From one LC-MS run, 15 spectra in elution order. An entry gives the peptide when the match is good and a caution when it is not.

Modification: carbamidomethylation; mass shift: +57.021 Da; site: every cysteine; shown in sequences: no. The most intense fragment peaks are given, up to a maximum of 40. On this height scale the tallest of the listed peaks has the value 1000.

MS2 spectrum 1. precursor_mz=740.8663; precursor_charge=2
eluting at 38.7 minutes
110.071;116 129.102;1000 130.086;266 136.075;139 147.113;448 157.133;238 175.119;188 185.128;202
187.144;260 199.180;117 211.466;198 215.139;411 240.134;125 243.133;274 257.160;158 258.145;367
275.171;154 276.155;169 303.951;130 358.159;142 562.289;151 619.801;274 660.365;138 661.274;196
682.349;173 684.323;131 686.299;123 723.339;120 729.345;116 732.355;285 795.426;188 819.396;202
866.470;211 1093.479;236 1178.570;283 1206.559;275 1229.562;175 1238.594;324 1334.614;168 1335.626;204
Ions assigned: no ion series assigned
Ranked matches: unknown

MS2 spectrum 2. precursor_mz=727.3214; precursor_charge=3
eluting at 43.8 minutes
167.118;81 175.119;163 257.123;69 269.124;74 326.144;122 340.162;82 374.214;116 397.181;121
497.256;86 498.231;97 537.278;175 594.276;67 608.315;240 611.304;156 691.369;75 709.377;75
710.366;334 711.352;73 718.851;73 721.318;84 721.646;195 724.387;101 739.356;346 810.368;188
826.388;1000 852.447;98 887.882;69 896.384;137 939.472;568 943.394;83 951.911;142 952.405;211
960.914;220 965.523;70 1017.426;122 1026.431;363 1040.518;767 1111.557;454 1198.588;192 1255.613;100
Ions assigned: 175.119: y1 +R | 497.256: y4 +HAN | 611.304: y5 +N | 724.387: y6 +L | 852.447: y7 +Q | 965.523: y8 +I | 810.368: y13++ | 896.384: y15++ +GD | 960.914: y16++ +E | 1026.431: y17++ +M | 594.276: y5-NH3 | 887.882: y15-NH3++ | 951.911: y16-H2O++ | 952.405: y16-NH3++ | 1017.426: y17-H2O++ | 721.318: p-H2O+++ | 721.646: p-NH3+++
Ranked matches:
* KMEGDLNEMEIQLNHANR + a calcium ion in place of two protons (+37.947 Da) (site open) (0.90)

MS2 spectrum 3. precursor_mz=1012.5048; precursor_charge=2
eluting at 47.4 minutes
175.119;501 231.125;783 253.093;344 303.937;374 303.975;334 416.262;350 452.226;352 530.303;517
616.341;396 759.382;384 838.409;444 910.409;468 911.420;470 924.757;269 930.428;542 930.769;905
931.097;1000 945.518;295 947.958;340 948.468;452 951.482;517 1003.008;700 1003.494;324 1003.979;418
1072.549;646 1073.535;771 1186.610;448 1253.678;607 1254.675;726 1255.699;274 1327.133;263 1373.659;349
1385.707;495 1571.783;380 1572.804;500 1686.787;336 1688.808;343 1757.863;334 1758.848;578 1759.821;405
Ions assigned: 175.119: y1 +R | 416.262: y3 +LQ | 530.303: y4 +N | 1073.535: y9 | 1186.610: y10 +L | 1572.804: y14 | 1758.848: y16 +AD | 948.468: y17++ +H | 452.226: b4 | 838.409: b8 | 951.482: b9 +L | 1003.494: p-H2O++ | 1003.979: p-NH3++
Ranked matches:
* KHADSVAELGEQ(deam)IDNLQR (0.60)
* KHADSVAELGEQIDN(deam)LQR (0.20)
* another sequence or form (0.20)

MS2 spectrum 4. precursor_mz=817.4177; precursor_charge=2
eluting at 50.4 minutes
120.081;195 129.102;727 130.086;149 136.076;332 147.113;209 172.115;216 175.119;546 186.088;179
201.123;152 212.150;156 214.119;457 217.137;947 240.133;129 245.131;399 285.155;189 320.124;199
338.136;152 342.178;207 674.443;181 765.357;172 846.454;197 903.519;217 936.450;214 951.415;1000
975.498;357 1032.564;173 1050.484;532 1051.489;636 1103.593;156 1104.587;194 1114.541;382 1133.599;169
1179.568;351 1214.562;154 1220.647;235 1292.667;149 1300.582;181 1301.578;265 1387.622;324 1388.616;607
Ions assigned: 147.113: y1 +K | 674.443: y6 | 903.519: y8 +NN(deam) | 1032.564: y9 +E | 1133.599: y10 +T | 1220.647: y11 +S | 214.119: b2 +VN | 285.155: b3 +A | 129.102: y1-H2O | 130.086: y1-NH3
Ranked matches:
* VNAESTENN(deam)SLLTIK (0.65)
* VNAESTEN(deam)NSLLTIK (0.35)

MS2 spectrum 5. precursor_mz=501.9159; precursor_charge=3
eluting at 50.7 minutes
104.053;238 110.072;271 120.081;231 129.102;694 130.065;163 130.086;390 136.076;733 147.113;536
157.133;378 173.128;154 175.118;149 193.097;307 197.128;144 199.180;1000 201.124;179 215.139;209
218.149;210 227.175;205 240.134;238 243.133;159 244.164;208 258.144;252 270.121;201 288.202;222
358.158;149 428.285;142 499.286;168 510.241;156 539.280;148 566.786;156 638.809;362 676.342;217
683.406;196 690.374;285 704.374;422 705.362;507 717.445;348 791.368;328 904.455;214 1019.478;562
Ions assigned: 147.113: y1 +K | 704.374: y6 | 243.133: b2 +IE | 358.158: b3 +D | 129.102: y1-H2O | 130.086: y1-NH3 | 258.144: y2-NH3 | 499.286: y4-NH3 | 215.139: a2 | 104.053: Imm-M
Ranked matches:
* IEDEQ(deam)ALGMQLQK (0.50)
* IEDEQALGMQ(deam)LQK (0.15)
* IEDEQALGMQLQ(deam)K (0.10)
* another sequence or form (0.25)

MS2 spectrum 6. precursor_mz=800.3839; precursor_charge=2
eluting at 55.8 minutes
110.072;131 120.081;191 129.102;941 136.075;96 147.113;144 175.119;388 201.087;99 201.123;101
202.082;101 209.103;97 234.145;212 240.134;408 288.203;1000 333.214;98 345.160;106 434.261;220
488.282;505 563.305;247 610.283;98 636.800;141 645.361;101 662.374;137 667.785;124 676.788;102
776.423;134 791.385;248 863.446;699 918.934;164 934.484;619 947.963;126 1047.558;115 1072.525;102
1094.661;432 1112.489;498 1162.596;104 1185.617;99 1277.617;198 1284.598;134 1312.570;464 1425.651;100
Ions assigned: no ion series assigned
Ranked matches: unassigned

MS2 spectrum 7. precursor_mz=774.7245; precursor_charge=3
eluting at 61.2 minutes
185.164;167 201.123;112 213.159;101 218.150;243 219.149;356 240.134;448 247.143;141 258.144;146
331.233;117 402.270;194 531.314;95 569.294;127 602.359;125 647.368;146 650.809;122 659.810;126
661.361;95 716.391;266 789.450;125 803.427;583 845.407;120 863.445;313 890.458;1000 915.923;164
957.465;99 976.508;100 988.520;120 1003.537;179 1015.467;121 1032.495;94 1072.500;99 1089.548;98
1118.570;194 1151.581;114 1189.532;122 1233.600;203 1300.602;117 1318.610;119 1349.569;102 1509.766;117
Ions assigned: 218.150: y2 +AK | 331.233: y3 +I | 402.270: y4 +A | 531.314: y5 +E | 602.359: y6 +A | 716.391: y7 +N | 803.427: y8 +S | 890.458: y9 +S | 1003.537: y10 +L | 1118.570: y11 +D | 1233.600: y12 +D | 1032.495: y19++ | 258.144: b2 +EK | 1318.610: b11 | 659.810: b11++ | 201.123: y2-NH3 | 240.134: b2-H2O | 569.294: b5-H2O | 957.465: b8-H2O | 1300.602: b11-H2O | 650.809: b11-H2O++
Ranked matches:
* EKSELKMEIDDLSSNAEAIAK picked at isotope +1 (0.99)
Mods: none
Formula: C97H165N25O38S
Theoretical neutral mass: 2320.1468 Da

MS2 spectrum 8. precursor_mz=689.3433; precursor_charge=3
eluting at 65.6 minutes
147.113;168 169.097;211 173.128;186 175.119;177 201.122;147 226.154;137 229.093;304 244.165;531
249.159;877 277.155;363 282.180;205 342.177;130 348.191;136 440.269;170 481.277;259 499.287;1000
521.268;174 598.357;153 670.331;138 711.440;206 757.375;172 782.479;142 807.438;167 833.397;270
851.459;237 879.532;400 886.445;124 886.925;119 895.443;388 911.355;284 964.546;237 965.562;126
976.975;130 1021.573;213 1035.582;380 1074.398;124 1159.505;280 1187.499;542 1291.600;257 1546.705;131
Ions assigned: 147.113: y1 +K | 244.165: y2 +P | 499.287: y5 +PGT | 598.357: y6 +V | 711.440: y7 +L | 782.479: y8 +A | 879.532: y9 +P | 440.269: y9++ | 895.443: y18++ | 976.975: y19++ +Y | 277.155: b2 +IY | 348.191: b3 +A | 1187.499: b11 | 226.154: y2-H2O | 481.277: y5-H2O | 886.445: y18-H2O++ | 886.925: y18-NH3++ | 249.159: a2 | 1159.505: a11 | 169.097: int PA | 282.180: int PAL
Ranked matches:
* IYAMNSEGLGEPALVPGTPK + a sodium ion in place of a proton (+21.982 Da) (site open) (0.90)

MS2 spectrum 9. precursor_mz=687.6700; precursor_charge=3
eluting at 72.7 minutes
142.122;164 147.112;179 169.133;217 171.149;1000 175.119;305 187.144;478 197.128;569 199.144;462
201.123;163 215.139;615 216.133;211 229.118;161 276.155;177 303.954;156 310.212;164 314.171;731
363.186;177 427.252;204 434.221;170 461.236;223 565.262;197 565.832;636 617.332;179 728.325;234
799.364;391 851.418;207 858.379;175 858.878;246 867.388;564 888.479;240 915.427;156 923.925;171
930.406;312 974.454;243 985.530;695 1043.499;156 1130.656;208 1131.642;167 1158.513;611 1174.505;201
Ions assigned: 147.112: y1 +K | 461.236: y4 +ENA | 851.418: y7 +KFD | 867.388: y15++ | 923.925: y16++ +L | 974.454: y17++ +T | 215.139: b2 +IT | 201.123: y2-NH3 | 858.379: y15-H2O++ | 858.878: y15-NH3++ | 915.427: y16-NH3++ | 197.128: b2-H2O | 310.212: b3-H2O | 187.144: a2
Ranked matches:
* ITLPVDFVTADKFDENAK and a potassium ion in place of a proton (+37.956 Da), position not fixed by the fragments (0.40)
* another sequence or form (0.60)

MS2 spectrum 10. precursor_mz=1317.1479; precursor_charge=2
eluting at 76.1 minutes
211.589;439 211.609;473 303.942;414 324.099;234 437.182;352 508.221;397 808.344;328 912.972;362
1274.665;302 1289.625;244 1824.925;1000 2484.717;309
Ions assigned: 1274.665: y12 | 1824.925: y17 | 912.972: y17++ | 324.099: b2 +CY | 437.182: b3 +L | 508.221: b4 +A | 808.344: b6 +WN
Ranked matches:
* CYLAWNPPLQDGGASISHYIIEK picked at isotope +1 (0.60)
* another sequence or form (0.40)

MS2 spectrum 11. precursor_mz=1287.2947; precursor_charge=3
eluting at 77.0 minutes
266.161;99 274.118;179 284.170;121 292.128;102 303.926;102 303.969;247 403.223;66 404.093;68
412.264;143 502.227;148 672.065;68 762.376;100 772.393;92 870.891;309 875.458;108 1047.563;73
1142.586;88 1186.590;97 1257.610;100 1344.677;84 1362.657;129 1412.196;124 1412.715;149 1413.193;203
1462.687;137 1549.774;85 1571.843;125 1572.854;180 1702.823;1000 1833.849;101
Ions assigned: 284.170: y2 +HK | 412.264: y3 +K | 772.393: y7 | 1142.586: y10 +QEI | 1257.610: y11 +D | 1833.849: y15 | 1186.590: y20++ | 1362.657: y24++ | 1412.196: y25++ +V | 292.128: b3 +GSF | 762.376: b7 | 266.161: y2-H2O | 274.118: b3-H2O | 502.227: b5-H2O
Ranked matches:
* GSFIDLECIVAGSHPISIQWFKDDQEISASDKHK picked at isotope +2 (0.90)
Mods: only the fixed ones
Formula: C171H261N45O55S
Theoretical neutral mass: 3856.8730 Da

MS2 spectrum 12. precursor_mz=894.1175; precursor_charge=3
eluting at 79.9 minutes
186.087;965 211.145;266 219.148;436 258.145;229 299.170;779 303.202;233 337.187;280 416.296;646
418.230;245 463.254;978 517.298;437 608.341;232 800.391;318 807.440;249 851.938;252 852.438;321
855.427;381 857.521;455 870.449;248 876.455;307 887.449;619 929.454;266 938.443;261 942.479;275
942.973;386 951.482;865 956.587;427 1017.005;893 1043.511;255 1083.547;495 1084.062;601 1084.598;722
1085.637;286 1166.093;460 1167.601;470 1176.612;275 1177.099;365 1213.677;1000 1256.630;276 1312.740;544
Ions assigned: no ion series assigned
Ranked matches: unidentified

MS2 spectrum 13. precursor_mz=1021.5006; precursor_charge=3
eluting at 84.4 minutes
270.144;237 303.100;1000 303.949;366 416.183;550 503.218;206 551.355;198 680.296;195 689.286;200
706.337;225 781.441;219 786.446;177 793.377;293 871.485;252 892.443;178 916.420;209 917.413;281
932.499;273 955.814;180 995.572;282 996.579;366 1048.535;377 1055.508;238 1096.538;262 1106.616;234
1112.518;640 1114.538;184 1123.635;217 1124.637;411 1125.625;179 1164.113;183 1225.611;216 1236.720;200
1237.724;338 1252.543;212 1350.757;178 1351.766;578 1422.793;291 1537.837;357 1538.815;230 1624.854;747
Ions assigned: 680.296: y5 | 793.377: y6 +L | 892.443: y7 +V | 1055.508: y8 +Y | 1112.518: y9 +G | 1225.611: y10 +I | 1048.535: y9-CH4SO | 270.144: b3-H2O
Ranked matches:
* SISLAWTKPMYDGGTDIIGYVLEM(ox)QEK picked at isotope +1 (0.60)
* another sequence or form (0.40)

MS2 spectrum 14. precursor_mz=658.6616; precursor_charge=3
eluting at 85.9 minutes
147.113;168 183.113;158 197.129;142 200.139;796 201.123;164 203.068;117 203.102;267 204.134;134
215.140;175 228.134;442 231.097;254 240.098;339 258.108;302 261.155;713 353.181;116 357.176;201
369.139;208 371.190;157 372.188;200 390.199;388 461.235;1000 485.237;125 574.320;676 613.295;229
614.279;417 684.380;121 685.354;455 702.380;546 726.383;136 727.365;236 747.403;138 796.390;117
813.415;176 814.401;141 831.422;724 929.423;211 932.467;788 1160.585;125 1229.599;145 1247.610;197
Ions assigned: 147.113: y1 +K | 204.134: y2 +G | 261.155: y3 +G | 390.199: y4 +E | 461.235: y5 +A | 574.320: y6 +I | 702.380: y7 +Q | 831.422: y8 +E | 932.467: y9 +T | 1160.585: y11 +DL | 1247.610: y12 +S | 228.134: b2 +NL | 357.176: b3 +Q(deam) | 485.237: b4 +Q | 614.279: b5 +E | 727.365: b6 +I | 814.401: b7 +S | 929.423: b8 +D | 372.188: y4-H2O | 685.354: y7-NH3 | 813.415: y8-H2O | 1229.599: y12-H2O | 796.390: b7-H2O | 200.139: a2 | 183.113: int IS-H2O | 197.129: int LT-H2O | 201.123: int IS | 203.068: int SD | 203.102: int TE-CO | 215.140: int LT | 231.097: int TE | 258.108: int Q(deam)Q | 371.190: int LQ(deam)Q
Ranked matches:
* NLQ(deam)QEISDLTEQIAEGGK (0.80)
* N(deam)LQQEISDLTEQIAEGGK (0.15)

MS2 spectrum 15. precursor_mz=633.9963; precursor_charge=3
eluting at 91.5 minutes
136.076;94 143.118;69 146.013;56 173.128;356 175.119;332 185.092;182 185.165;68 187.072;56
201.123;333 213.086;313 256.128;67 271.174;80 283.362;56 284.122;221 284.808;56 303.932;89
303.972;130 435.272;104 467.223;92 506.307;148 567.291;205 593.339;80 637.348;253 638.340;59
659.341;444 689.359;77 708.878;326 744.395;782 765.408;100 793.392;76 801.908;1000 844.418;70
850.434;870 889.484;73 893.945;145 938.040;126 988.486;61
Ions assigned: no ion series assigned
Ranked matches: no confident match

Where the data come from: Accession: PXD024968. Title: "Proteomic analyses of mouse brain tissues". The sample was taken from Mus musculus. The study examines brain proteome changes in a creatine transporter (Slc6a8) knockout mouse model of creatine transporter deficiency and the effect of intranasal dodecyl creatine ester treatment. Label-free proteomics was done on cortex, hippocampus, cerebellum, brain stem and muscle from wild-type, vehicle-treated knockout and treated knockout mice (8 per group). This run set holds vehicle-treated knockout and wild-type mice. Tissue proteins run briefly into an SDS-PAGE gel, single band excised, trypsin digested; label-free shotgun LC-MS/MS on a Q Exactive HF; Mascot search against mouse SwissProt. Digestion enzyme: trypsin. Mass spectrometer: Q Exactive HF. Fragmentation method: HCD.